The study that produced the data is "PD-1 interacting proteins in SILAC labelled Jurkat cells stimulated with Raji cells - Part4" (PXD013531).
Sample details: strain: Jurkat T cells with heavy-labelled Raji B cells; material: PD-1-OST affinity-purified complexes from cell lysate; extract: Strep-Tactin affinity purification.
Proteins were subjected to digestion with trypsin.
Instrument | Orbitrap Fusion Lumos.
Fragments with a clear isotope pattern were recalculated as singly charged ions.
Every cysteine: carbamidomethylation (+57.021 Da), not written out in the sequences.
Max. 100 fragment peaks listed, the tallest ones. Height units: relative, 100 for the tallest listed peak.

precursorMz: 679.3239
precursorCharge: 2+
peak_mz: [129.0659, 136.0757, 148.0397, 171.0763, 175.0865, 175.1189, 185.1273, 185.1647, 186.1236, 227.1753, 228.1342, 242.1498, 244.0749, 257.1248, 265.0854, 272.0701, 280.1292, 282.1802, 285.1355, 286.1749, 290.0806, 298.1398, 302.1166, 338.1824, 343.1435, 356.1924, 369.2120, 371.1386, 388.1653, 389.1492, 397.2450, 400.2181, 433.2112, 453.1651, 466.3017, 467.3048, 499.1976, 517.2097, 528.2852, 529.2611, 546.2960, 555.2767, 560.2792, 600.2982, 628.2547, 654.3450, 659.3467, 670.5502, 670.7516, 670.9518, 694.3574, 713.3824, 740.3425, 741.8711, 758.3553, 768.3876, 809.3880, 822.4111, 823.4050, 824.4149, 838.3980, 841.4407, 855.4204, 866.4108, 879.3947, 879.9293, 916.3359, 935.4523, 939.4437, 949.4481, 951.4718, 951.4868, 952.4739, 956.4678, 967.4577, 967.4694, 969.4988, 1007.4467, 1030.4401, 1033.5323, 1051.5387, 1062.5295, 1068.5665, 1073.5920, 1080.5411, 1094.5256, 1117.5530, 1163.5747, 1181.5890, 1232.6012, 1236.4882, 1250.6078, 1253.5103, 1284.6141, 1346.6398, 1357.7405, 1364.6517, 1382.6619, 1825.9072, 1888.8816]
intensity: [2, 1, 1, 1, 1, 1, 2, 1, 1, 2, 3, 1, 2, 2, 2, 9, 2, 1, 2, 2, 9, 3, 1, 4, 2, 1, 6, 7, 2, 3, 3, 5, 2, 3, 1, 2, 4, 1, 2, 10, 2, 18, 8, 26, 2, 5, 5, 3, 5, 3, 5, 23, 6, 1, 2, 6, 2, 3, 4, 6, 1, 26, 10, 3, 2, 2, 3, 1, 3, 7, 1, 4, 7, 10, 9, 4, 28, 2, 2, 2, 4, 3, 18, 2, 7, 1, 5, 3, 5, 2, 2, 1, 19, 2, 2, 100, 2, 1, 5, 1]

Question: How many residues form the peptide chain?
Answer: It has 11 residues.

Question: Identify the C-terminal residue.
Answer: Arginine (R).

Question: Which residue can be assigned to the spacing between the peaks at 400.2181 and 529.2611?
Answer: The observed gap, 129.0430, agrees with the residue mass of glutamate (E), 129.0426.

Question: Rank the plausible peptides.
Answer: ECVQQLAENTR[Label:13C(6)15N(4)], almost certain

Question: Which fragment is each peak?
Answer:
- 185.1273: y1
- 286.1749: y2
- 400.2181: y3
- 529.2611: y4
- 600.2982: y5
- 713.3824: y6
- 841.4407: y7
- 969.4988: y8
- 1068.5665: y9
- 290.0806: b2
- 389.1492: b3
- 517.2097: b4
- 758.3553: b6
- 824.4149: y7-NH3
- 951.4868: y8-H2O
- 952.4739: y8-NH3
- 1051.5387: y9-NH3
- 272.0701: b2-H2O
- 371.1386: b3-H2O
- 499.1976: b4-H2O
- 740.3425: b6-H2O
- 356.1924: VQQ internal
- 388.1653: CVQ internal

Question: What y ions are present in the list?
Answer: y1, y2, y3, y4, y5, y6, y7, y8 and y9.

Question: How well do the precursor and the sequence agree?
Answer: The calculated m/z is 679.3238, so the error is +0.1 ppm.